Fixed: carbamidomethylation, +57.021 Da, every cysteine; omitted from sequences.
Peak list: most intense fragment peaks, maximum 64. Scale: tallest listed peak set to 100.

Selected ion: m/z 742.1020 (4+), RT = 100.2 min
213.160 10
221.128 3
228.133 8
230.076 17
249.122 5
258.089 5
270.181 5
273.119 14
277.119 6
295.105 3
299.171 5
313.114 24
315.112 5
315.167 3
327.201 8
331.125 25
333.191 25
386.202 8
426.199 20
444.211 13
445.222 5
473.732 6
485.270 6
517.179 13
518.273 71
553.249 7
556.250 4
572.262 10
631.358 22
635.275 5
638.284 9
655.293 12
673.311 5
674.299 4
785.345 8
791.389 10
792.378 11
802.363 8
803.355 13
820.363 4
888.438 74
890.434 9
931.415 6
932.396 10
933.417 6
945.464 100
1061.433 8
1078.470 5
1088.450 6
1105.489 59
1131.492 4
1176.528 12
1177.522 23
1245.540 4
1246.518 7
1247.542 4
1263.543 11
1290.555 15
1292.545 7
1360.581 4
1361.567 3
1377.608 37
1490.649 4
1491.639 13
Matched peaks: int. IV (213.160), int. TF-CO (221.128), int. GGI (228.133), b2 (230.076), int. TF (249.122), int. PC (258.089), int. GIV (270.181), int. SNA (273.119), int. FE (277.119), int. IGQ (299.171), b3-H2O (313.114), int. CGP (315.112), int. LSN (315.167), int. GGIV (327.201), b3 (331.125), y2 (333.191), int. LSNA (386.202), b4-H2O (426.199), b4 (444.211), y4 (518.273), y9++ (553.249), int. PCIGQ (556.250), b5 (572.262), y5 (631.358), b6-H2O (655.293), b6 (673.311), y6 (791.389), b7-H2O (802.363), b7-NH3 (803.355), y7 (888.438), b8-H2O (931.415), b8-NH3 (932.396), y8 (945.464), b9-NH3 (1061.433), b9 (1078.470), y9-NH3 (1088.450), y9 (1105.489), b10-H2O (1131.492), y10 (1176.528), b12-H2O (1245.540), b12-NH3 (1246.518), b12 (1263.543), y11 (1290.555), y12-NH3 (1360.581), y12 (1377.608)
Hits:
#1 DNTLQTFEEAGGIVLSNACGPCIGQWK [0.99]
Elemental formula: C127H197N35O43S2
Calculated monoisotopic mass: 2964.3746 Da
Error: +1.4 ppm
Species: Sordaria macrospora
Observed mass: 2964.379 Da
Stretches of unproven order: D1-N2, F7-E9, A10-G12, I13-L15, G24-Q25, W26-K27

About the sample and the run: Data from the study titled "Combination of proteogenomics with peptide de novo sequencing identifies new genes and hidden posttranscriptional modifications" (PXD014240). Species of origin: Sordaria macrospora. Conditions of this sample: strain: R19027 (wild type); genotype: wild type; genome: PRJNA391581; material: mycelium; time: 7 days; medium: BMM liquid medium; method: trypsin digestion, pH 8. The protease here was trypsin.